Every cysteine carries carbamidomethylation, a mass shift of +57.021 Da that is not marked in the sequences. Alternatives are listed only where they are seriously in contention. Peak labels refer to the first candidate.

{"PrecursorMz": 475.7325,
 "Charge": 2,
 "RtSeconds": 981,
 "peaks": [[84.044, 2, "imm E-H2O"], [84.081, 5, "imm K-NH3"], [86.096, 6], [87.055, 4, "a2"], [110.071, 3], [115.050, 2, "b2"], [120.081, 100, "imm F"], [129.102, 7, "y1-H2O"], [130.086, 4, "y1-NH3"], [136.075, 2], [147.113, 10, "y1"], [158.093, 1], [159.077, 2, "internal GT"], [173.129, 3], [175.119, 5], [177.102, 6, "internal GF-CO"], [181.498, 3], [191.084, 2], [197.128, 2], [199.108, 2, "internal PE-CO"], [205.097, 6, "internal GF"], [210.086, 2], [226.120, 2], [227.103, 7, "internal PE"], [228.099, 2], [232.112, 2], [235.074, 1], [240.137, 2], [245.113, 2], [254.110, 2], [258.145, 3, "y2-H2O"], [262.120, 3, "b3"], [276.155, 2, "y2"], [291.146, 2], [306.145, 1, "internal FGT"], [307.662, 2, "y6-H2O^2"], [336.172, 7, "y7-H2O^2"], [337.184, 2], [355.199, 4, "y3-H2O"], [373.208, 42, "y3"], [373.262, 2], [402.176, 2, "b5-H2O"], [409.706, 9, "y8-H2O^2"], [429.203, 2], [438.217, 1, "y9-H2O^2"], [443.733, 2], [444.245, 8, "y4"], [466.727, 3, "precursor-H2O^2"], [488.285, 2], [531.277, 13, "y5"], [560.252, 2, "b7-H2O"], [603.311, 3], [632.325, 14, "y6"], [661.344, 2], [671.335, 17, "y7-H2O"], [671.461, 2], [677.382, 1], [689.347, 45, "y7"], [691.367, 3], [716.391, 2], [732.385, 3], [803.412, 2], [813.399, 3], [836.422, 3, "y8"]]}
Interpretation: GGFGTSAPEK
Assignment confidence: near certain
Modifications: none; Elemental formula: C41H63N11O15; Theoretical neutral mass: 949.4505 Da; Mass error: -0.1 ppm; Cleavages seen: 8 of 9; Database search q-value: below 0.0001; Protein: NUP210 Ig-like domain-containing protein (TGME49_297745, S8GJZ6); Residues: 3792-3801; Measured neutral mass: 949.450 Da

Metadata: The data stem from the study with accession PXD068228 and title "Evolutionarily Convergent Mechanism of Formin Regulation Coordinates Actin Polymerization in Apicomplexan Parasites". Sample origin: Toxoplasma gondii ME49. Sample conditions: strain: ME49; extract: in-gel tryptic digest. Proteolytic enzyme: trypsin. Data were collected on Orbitrap Eclipse.